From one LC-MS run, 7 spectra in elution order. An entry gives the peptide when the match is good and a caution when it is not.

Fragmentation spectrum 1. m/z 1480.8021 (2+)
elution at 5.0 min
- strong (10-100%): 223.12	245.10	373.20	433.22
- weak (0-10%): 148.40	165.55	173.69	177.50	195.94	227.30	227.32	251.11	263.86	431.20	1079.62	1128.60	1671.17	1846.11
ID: no confident match

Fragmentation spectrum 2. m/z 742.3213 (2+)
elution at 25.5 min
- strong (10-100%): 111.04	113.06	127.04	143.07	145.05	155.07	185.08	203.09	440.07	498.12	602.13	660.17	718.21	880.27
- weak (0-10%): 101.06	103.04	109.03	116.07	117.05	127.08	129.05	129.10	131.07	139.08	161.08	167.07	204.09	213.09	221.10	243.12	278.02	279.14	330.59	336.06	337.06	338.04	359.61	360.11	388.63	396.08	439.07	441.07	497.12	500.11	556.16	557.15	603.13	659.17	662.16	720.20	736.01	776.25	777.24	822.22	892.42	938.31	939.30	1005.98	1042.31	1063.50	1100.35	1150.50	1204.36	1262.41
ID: unidentified

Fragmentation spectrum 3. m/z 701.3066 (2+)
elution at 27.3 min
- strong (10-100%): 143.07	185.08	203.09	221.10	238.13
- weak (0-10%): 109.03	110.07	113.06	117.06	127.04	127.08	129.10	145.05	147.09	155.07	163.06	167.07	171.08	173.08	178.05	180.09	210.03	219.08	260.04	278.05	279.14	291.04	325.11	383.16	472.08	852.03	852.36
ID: unassigned

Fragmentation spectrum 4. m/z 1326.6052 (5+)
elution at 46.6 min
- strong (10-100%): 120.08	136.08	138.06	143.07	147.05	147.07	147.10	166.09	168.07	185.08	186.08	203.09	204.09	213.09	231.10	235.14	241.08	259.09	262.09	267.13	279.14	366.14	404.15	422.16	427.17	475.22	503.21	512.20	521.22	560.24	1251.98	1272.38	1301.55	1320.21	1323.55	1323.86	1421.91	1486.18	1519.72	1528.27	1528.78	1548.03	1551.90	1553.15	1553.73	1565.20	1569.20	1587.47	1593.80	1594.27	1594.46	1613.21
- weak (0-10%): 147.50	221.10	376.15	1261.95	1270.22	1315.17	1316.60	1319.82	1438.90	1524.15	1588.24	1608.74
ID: unassigned

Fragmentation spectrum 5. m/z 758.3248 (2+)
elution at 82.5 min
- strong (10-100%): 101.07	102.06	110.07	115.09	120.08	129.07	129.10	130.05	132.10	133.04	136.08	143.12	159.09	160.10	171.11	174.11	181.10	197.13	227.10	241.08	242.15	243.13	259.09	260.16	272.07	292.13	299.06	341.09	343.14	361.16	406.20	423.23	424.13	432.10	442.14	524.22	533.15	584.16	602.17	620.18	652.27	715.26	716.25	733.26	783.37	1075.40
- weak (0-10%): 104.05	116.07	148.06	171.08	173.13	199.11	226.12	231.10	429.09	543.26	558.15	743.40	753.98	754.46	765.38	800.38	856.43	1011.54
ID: [Gln->pyro-Glu]-QC[Carbamidomethyl]C[Carbamidomethyl]TSIC[Carbamidomethyl]SLYQL (0.90)
Formula: C62H98N16O22S3
Intensity explained: 46%
Peak assignments:
Imm-Q 101.07
y1 132.10
Imm-C(cam) 133.04
Imm-Y 136.08
y2-H2O 242.15
y2-NH3 243.13
y2 260.16
b2 272.07
internal SIC[Carbamidomethyl]-H2O 343.14
internal SIC[Carbamidomethyl] 361.16
y3-NH3 406.20
y3 423.23
b3 432.10
internal C[Carbamidomethyl]SLY 524.22
b4 533.15
b5-H2O 602.17
b5 620.18
b6-H2O 715.26
b6 733.26
y6 783.37
b9-H2O 1075.40

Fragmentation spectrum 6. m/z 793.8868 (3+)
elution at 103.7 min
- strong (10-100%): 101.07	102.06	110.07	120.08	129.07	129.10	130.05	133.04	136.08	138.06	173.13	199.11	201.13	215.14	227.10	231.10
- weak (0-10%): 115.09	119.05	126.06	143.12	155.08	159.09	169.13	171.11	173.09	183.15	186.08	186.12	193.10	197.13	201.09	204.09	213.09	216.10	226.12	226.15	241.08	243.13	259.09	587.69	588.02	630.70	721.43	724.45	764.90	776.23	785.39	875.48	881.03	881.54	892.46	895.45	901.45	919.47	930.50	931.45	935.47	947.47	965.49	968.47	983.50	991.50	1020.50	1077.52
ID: unassigned

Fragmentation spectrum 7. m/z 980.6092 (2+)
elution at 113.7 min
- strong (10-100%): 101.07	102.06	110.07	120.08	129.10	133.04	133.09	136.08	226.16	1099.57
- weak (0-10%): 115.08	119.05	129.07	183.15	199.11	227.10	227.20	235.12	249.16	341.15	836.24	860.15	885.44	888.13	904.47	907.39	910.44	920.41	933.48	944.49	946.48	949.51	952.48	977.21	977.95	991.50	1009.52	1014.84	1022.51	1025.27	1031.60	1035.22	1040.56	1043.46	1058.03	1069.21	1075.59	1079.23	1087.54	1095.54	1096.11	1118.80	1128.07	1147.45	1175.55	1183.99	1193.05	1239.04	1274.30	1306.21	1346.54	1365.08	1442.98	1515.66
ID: not identified

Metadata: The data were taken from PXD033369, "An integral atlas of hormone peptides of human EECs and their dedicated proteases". Derived from Homo sapiens. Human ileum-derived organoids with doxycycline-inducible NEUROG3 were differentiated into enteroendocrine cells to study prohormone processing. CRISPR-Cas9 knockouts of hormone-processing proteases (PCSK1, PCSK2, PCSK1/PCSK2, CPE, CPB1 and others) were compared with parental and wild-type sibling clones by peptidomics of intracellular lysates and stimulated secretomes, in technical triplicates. Recorded for this sample: genotype: wild type. Measurement was carried out with no protease digestion. Note that the instrument was Orbitrap Exploris 480.